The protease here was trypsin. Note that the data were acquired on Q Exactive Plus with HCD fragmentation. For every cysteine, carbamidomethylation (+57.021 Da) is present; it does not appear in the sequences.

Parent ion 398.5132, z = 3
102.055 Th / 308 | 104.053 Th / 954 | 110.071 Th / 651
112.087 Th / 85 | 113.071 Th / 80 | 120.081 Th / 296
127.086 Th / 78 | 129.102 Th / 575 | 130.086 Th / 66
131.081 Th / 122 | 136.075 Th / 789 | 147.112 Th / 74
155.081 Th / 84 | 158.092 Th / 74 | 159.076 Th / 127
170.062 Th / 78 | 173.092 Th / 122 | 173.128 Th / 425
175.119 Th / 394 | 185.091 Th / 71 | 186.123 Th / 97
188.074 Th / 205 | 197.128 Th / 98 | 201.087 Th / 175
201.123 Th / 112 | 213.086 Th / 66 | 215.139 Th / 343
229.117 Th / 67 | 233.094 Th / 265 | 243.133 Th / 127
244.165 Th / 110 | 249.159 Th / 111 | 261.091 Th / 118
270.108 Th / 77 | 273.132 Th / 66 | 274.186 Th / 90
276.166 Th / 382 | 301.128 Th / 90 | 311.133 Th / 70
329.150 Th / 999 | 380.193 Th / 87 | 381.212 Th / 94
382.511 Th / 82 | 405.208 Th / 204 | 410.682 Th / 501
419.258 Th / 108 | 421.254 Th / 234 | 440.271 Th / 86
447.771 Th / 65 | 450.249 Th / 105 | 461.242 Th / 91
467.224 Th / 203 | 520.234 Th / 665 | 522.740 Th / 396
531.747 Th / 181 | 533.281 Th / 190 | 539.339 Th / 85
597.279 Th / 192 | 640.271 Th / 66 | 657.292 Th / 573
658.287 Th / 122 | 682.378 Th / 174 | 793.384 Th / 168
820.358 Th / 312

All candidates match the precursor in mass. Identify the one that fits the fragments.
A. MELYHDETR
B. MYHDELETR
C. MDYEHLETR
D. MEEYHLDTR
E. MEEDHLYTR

A = MELYHDETR.

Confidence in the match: 99%
Fragment annotation:
175.119  y1
276.166  y2
405.208  y3
520.234  y4
657.292  y5
329.150  y5²⁺
820.358  y6
410.682  y6²⁺
467.224  y7²⁺
531.747  y8²⁺
261.091  b2
158.092  y1-NH3
640.271  y5-NH3
522.740  y8-H2O²⁺
233.094  a2
215.139  int(EL-CO)
243.133  int(EL)
273.132  int(YH-CO)
301.128  int(YH)
102.055  imm(E)
104.053  imm(M)
110.071  imm(H)
112.087  imm(R-NH3)
136.075  imm(Y)